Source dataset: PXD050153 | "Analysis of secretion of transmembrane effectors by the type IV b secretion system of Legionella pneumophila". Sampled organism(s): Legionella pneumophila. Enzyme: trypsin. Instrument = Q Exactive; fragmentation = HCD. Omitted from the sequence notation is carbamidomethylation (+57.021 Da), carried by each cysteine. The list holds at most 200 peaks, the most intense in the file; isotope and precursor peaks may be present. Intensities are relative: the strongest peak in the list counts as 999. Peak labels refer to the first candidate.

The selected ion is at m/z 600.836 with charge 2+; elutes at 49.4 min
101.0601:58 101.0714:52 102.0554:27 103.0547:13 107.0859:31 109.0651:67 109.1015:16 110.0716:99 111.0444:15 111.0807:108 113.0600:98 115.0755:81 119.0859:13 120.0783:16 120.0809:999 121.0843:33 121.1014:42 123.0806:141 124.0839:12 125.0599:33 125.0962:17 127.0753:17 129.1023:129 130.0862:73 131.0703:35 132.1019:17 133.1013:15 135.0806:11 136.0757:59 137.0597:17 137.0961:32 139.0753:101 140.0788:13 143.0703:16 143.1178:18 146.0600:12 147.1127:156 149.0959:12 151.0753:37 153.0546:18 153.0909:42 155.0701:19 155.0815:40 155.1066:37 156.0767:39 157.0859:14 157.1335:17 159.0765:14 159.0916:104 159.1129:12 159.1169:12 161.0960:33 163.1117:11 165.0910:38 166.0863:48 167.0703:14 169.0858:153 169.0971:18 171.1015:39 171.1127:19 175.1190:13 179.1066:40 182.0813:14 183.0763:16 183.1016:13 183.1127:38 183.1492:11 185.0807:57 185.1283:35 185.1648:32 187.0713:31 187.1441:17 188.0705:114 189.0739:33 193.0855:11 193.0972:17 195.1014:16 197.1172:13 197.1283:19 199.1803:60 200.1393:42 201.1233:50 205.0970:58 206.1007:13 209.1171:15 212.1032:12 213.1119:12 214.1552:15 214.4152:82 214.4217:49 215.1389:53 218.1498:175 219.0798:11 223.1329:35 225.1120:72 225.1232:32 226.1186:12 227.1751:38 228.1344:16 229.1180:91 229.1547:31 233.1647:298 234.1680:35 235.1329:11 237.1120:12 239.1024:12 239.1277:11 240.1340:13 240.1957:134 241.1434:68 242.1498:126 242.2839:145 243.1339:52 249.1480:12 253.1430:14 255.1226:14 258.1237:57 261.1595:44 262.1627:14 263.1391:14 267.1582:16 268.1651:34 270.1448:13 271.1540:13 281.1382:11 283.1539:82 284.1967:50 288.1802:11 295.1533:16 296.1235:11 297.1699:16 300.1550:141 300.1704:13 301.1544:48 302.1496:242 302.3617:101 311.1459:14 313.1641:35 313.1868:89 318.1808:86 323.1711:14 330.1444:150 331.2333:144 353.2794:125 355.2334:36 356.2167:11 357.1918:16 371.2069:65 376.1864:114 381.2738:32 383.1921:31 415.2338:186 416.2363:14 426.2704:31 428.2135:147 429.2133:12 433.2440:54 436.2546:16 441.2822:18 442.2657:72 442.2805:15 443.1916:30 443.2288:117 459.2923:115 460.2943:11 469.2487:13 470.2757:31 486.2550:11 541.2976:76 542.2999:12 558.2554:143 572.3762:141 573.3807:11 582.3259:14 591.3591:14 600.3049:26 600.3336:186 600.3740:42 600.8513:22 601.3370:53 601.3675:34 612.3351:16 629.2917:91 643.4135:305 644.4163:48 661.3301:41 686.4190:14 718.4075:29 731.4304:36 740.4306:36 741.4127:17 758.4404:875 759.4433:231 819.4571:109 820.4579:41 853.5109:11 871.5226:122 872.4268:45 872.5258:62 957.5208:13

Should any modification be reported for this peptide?
The answer is yes: cyclisation to pyroglutamate on the N-terminus.

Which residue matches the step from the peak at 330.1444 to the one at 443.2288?
The residue matching the gap of 113.0844 is leucine or isoleucine (L/I), residue mass 113.0841.

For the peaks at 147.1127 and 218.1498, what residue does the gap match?
Delta = 71.0371; match: alanine (A) (residue mass 71.0371).

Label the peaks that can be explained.
  147.1127 y1+ +K
  218.1498 y2+ +A
  331.2333 y3+ +I
  459.2923 y4+ +Q
  572.3762 y5+ +L
  643.4135 y6+ +A
  758.4404 y7+ +D
  871.5226 y8+ +I
  183.0763 b2+ +[Gln->pyro-Glu]-QA
  330.1444 b3+ +F
  443.2288 b4+ +I
  558.2554 b5+ +D
  629.2917 b6+ +A
  129.1023 y1-H2O+
  130.0862 y1-NH3+
  200.1393 y2-H2O+
  201.1233 y2-NH3+
  441.2822 y4-H2O+
  442.2657 y4-NH3+
  740.4306 y7-H2O+
  741.4127 y7-NH3+
  371.2069 y7-NH3++
  853.5109 y8-H2O+
  155.0815 a2+
  302.1496 a3+
  415.2338 a4+
  157.1335 AL-CO internal
  159.0765 DA-CO internal
  185.1283 AL internal
  187.0713 DA internal
  214.1552 LQ-CO internal
  229.1180 ID internal
  233.1647 FI-CO internal
  242.1498 LQ internal
  261.1595 FI internal
  300.1550 IDA internal
  313.1868 ALQ internal
  355.2334 LQI internal
  376.1864 FID internal
  426.2704 ALQI internal
  428.2135 DALQ internal
  101.0714 imm. Q
  120.0809 imm. F
  121.0843 imm. F M+1
  234.1680 FI-CO internal M+1
  262.1627 FI internal M+1
  416.2363 a4+ M+1
  429.2133 DALQ internal M+1
  460.2943 y4+ M+1
  573.3807 y5+ M+1
  644.4163 y6+ M+1
  759.4433 y7+ M+1
  872.5258 y8+ M+1

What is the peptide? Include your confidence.
[Gln->pyro-Glu]-QAFIDALQIAK, 99%

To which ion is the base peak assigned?
Identity of m/z 120.0809: imm. F - the immonium ion of phenylalanine.